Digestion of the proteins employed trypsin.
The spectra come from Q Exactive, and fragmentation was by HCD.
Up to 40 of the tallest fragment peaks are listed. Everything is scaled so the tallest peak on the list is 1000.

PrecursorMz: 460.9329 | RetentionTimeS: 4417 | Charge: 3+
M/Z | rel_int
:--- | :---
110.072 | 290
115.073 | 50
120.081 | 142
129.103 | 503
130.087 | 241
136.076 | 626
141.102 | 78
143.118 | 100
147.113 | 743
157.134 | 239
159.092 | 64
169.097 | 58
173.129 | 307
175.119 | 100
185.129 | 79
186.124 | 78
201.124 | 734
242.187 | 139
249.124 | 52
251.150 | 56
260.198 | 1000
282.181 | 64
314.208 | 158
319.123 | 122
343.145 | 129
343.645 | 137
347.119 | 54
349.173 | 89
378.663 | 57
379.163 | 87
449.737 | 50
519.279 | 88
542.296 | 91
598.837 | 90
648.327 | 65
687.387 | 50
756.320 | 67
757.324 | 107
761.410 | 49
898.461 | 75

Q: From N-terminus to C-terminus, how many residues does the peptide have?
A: Number of residues: 12.

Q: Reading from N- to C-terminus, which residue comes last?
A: It is lysine (K).

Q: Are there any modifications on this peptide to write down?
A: Yes. On the peptide: carbamidomethylation on K4.

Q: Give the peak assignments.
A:
147.113: y1
349.173: y3
519.279: y5
648.327: y6
761.410: y7
898.461: y8
449.737: y8^2+
542.296: y9^2+
598.837: y10^2+
185.129: b2
129.103: y1-H2O
130.087: y1-NH3
157.134: a2
110.072: immonium H

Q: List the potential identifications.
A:
- ALLK[+57.0215]HLEGISDK (90%)

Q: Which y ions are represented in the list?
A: y1, y3, y5, y6, y7, y8, y9 and y10.

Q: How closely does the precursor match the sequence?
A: A theoretical m/z of 460.9330 puts the error at -0.3 ppm.

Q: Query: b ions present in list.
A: b2.

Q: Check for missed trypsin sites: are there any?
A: No site was missed.